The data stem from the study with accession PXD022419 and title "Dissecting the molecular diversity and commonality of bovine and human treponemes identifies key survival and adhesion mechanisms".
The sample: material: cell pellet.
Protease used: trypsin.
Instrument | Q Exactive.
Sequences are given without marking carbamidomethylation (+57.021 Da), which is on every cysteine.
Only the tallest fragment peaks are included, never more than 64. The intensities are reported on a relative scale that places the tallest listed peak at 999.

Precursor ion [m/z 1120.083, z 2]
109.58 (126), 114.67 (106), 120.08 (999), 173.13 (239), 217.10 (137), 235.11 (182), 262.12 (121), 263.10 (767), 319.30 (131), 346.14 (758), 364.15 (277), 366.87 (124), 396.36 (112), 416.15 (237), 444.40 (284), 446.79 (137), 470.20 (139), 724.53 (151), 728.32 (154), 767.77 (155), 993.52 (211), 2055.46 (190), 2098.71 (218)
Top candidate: FDTVNPTSSLALEILNTFEK
Reliability: 60%
Also possible: none close
Precursor neutral mass: 2238.151 Da
Peak identities: imm. F at 120.08, b(2) at 263.10, b(3)-H2O at 346.14, b(3) at 364.15, y(8) at 993.52, a(2) at 235.11